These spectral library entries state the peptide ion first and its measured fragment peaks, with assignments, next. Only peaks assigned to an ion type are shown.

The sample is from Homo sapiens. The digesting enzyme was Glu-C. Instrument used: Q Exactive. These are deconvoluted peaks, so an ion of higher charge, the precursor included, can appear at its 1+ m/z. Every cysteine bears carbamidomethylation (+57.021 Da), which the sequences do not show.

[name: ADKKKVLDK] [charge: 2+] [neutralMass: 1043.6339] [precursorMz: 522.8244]
84.0816, 36 immonium K-NH3
86.0972, 2 immonium L/I
101.1080, 3 immonium K
129.1027, 78 y1-H2O
130.0867, 13 y1-NH3
147.1131, 27 y1
159.0767, 3 a2
187.0718, 3 b2
244.1297, 8 y2-H2O
245.1140, 1 y2-NH3
257.1977, 6 internal-KK
262.1402, 16 y2
297.1558, 3 b3-H2O
315.1667, 2 b3
356.2666, 1 internal-KKV
375.2246, 7 y3
385.2929, 1 internal-KKK
420.7877, 8 y7-H2O^2
425.2508, 2 b4-H2O
443.2620, 3 b4
456.2821, 3 y4-H2O
469.3502, 2 internal-KKVL
474.2931, 7 y4
571.3583, 2 b5
584.3784, 7 y5-H2O
602.3888, 14 y5
652.4144, 2 b6-H2O
670.4266, 4 b6
712.4718, 10 y6-H2O
730.4847, 18 y6
765.5015, 1 b7-H2O
783.5089, 6 b7
841.5549, 10 y7-NH3
858.5789, 50 y7
880.5266, 3 b8-H2O
898.5376, 18 b8
955.5945, 4 y8-H2O
973.6067, 10 y8
1044.6439, 100 precursor
Confidence in the match: 0.99

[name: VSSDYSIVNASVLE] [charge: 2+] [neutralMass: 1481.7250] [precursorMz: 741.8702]
130.0500, 7 y1-H2O
136.0757, 6 immonium Y
148.0605, 46 y1
159.1128, 8 a2
185.1649, 7 internal-IV-CO
186.0874, 7 internal-NA
187.1078, 16 b2
213.1598, 10 internal-IV
214.1186, 5 internal-VN
243.1340, 4 y2-H2O
261.1447, 100 y2
282.1813, 7 internal-SIV-H2O
285.1559, 4 internal-VNA
290.0984, 8 internal-SSD
300.1919, 8 internal-SIV
372.1878, 10 internal-VNAS
389.1669, 7 b4
453.1619, 9 internal-SSDY
524.2360, 5 a5
552.2299, 7 b5
621.2515, 8 b6-H2O
639.2619, 6 b6
724.3510, 4 a7
734.3364, 17 b7-H2O
752.3462, 19 b7
833.4051, 9 b8-H2O
851.4134, 17 b8
965.4567, 11 b9
1018.4801, 6 b10-H2O
1036.4930, 18 b10
1105.5167, 31 b11-H2O
1204.5841, 4 b12-H2O
Confidence in the match: 0.99

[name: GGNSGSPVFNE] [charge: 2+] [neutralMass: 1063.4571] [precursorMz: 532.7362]
84.0449, 17 immonium E-H2O
87.0558, 40 a2
102.0554, 30 immonium E
115.0503, 7 b2
120.0810, 100 immonium F
130.0500, 16 y1-H2O
148.0605, 63 y1
229.0932, 9 b3
244.0927, 7 y2-H2O
245.0770, 32 y2-NH3
262.1026, 51 y2
316.1251, 14 b4
344.1969, 6 internal-PVF
346.1386, 16 internal-NSGS
392.1447, 17 y3-NH3
409.1719, 23 y3
442.1683, 15 b6-H2O
443.1508, 13 b6-NH3
458.2389, 6 internal-PVFN
460.1784, 11 b6
588.2668, 5 y5-NH3
605.2930, 26 y5
638.2905, 14 b8-H2O
639.2777, 15 b8-NH3
656.3004, 11 b8
Confidence in the match: 0.99

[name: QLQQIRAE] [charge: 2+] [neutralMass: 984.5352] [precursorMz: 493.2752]
84.0448, 24 immonium E-H2O
86.0968, 52 immonium L/I
101.0711, 52 a1
102.0552, 11 immonium E
130.0498, 8 y1-H2O
148.0603, 27 y1
214.1545, 41 a2
219.0970, 6 y2
224.1390, 32 b2-H2O
225.1228, 20 b2-NH3
242.1497, 23 b2
257.1247, 6 internal-QQ
352.1980, 8 b3-H2O
353.1812, 36 b3-NH3
358.1716, 5 y3-NH3
370.2077, 11 b3
375.1981, 57 y3
375.2229, 5 b6-H2O^2
419.7469, 6 b7^2
480.2543, 4 b4-H2O
488.2822, 44 y4
599.3127, 16 y5-NH3
616.3397, 65 y5
726.3865, 28 y6-H2O
727.3733, 25 y6-NH3
744.3987, 100 y6
857.4821, 9 y7
Confidence in the match: 0.99

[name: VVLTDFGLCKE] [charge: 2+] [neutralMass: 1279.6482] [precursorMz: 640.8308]
102.0552, 5 immonium E
120.0808, 56 immonium F
130.0498, 3 y1-H2O
133.0429, 4 immonium C(cam)
143.1178, 4 internal-GL-CO
148.0602, 13 y1
171.1127, 3 internal-GL
171.1490, 100 a2
185.1649, 7 internal-VL-CO
187.1440, 9 internal-LT-CO
197.1285, 3 internal-LT-H2O
199.1440, 75 b2
213.1595, 5 internal-VL
215.1391, 7 internal-LT
276.1553, 14 y2
289.1323, 22 internal-CK
312.1552, 4 internal-LTD-H2O
312.2276, 5 b3
320.1234, 3 internal-DFG
330.1648, 5 internal-LTD
331.1436, 5 internal-GLC
436.1852, 24 y3
478.2119, 3 internal-FGLC
532.7579, 3 y9-H2O^2
549.2703, 4 y4
606.2910, 15 y5
753.3592, 20 y6
868.3856, 16 y7
969.4352, 23 y8
1082.5177, 34 y9
Confidence in the match: 0.99